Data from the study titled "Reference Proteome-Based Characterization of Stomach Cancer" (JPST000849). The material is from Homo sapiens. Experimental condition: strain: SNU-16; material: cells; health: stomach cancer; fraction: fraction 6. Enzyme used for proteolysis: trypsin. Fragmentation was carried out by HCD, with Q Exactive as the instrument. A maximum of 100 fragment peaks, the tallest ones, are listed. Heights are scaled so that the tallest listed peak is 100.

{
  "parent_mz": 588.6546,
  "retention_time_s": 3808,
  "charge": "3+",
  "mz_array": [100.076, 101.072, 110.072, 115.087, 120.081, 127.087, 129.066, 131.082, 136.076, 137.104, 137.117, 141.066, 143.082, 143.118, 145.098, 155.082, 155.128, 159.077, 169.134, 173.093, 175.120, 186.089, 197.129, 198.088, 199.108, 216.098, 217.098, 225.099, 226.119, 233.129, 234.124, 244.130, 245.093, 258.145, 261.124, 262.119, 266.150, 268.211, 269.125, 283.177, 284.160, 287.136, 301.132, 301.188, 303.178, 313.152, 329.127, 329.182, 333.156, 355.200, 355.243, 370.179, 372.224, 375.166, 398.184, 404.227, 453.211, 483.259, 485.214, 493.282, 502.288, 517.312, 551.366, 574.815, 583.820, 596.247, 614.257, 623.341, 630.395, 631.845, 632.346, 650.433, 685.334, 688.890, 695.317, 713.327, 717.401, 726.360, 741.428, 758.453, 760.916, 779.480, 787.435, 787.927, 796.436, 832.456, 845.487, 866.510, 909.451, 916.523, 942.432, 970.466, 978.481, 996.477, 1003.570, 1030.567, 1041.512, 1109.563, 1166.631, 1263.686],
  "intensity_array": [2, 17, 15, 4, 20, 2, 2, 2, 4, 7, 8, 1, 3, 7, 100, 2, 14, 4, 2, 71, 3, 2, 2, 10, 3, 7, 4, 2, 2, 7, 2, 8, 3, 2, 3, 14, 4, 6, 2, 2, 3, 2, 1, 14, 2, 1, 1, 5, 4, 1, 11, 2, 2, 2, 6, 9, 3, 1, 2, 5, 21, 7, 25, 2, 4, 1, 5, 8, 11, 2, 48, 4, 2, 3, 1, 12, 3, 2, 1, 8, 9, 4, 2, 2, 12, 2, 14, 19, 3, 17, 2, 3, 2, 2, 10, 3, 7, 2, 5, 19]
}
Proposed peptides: {"TAASGIPYHSEVPVSLK[Label:13C(6)15N(2)]": "near certain"}
Mods: a heavy SILAC label on K17 | Elemental formula: C73[13C]6H126N18[15N]2O25 | Calculated monoisotopic mass: 1762.9345 Da | Precursor error: +4.2 ppm | Explained intensity: 71% | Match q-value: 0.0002 | From protein: Spectrin beta chain, non-erythrocytic 1 (SPTBN1, Q01082) | Residues: 2242-2258 | Observed mass: 1762.942 Da
Assigned peaks:
110.072,H immonium
115.087,internal-AA-CO
131.082,internal-AS-CO
136.076,Y immonium
137.117,y1-H2O
141.066,internal-AS-H2O
143.082,internal-AA
145.098,a2
155.082,b2-H2O
155.128,y1
159.077,internal-AS
169.134,internal-VP-CO
173.093,b2
197.129,internal-VP
198.088,internal-ASG-H2O
216.098,internal-ASG
225.099,internal-HS
226.119,b3-H2O
233.129,internal-PY-CO
244.130,b3
258.145,internal-SGI
261.124,internal-PY
266.150,internal-PVS-H2O
268.211,y2
284.160,internal-PVS
287.136,internal-AASG
301.132,internal-YH
313.152,b4-H2O
329.182,internal-ASGI
355.200,internal-SGIP
355.243,y3
398.184,internal-PYH
453.211,internal-HSEV
483.259,b6-H2O
485.214,internal-PYHS
493.282,y9-H2O^2
502.288,y9^2
551.366,y5
574.815,y10-H2O^2
583.820,y10^2
614.257,internal-PYHSE
623.341,y11-H2O^2
632.346,y11^2
650.433,y6
688.890,y12^2
713.327,internal-PYHSEV
717.401,y13^2
760.916,y14^2
779.480,y7
787.435,y15-H2O^2
787.927,y15-NH3^2
796.436,y15^2
866.510,y8
1003.570,y9
1166.631,y10
1263.686,y11